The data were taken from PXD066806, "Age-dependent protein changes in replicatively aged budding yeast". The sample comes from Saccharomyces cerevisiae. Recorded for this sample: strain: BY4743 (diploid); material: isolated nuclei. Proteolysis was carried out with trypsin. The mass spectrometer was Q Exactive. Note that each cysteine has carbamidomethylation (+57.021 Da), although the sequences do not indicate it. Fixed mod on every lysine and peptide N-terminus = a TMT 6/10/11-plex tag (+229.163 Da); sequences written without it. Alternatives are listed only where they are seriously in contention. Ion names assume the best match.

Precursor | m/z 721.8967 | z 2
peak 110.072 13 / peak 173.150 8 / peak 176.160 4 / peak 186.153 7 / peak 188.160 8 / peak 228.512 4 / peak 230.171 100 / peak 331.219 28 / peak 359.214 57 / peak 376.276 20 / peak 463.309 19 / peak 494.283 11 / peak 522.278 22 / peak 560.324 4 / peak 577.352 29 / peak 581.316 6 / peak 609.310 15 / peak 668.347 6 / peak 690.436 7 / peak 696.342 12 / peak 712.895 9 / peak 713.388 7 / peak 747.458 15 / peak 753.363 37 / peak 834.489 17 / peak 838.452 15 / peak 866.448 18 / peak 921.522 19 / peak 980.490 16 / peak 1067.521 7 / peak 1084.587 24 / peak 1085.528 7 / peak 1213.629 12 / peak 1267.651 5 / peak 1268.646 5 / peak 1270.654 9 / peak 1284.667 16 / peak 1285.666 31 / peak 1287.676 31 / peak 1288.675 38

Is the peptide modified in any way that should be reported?
The answer is no.

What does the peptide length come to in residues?
9 residues in total.

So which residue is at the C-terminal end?
The residue is lysine (K).

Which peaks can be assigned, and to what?
376.276 -> y1 +K, 463.309 -> y2 +S, 577.352 -> y3 +N, 690.436 -> y4 +I, 747.458 -> y5 +G, 834.489 -> y6 +S, 921.522 -> y7 +S, 1084.587 -> y8 +Y, 359.214 -> b1 +E, 522.278 -> b2 +Y, 609.310 -> b3 +S, 696.342 -> b4 +S, 753.363 -> b5 +G, 866.448 -> b6 +I, 980.490 -> b7 +N, 1067.521 -> b8 +S, 560.324 -> y3-NH3, 331.219 -> a1, 494.283 -> a2, 581.316 -> a3, 668.347 -> a4, 838.452 -> a6, 712.895 -> precursor-H2O^2, 713.388 -> precursor-NH3^2, 230.171 -> intact tag

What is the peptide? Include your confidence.
1. EYSSGINSK, probability 99%

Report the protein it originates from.
Mitochondrial genome maintenance protein MGM101 (MGM101, P32787), residues 64 to 72.

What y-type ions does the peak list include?
y1, y2, y3, y4, y5, y6, y7 and y8.